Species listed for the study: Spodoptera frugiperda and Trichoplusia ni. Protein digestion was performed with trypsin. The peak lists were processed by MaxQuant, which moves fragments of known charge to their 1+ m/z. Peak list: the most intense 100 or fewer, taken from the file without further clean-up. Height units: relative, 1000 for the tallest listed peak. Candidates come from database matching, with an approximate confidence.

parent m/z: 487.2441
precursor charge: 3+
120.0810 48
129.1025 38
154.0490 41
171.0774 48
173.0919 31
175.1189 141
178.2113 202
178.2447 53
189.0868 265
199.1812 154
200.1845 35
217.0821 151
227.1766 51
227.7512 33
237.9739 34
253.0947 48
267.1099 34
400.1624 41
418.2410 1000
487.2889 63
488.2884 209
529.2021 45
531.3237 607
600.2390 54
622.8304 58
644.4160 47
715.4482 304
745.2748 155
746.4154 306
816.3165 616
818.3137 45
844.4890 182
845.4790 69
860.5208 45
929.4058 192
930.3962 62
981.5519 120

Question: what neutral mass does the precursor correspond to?
Neutral mass: 1458.710 Da; formula: (m/z − 1.00728) × 3.

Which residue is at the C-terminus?
Arginine, i.e. R.

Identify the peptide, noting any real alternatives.
SEFDHEAILGSVR [high]

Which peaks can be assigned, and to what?
ion	m/z
y1	175.12
y4	418.24
y5	531.32
y6	644.42
y7	715.45
y8	844.49
y9	981.55
b2	217.08
b6	745.27
b7	816.32
b8	929.41
a2	189.09
int IL-CO	199.18
int IL	227.18
int DH	253.09
int HE	267.11
int FDH	400.16
int EFDH	529.20
imm(F)	120.08
int IL-CO M+1	200.18

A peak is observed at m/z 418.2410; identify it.
m/z 418.2410 = y4; the last 4 residues (GSVR), charge 1+.

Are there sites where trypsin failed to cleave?
No missed sites.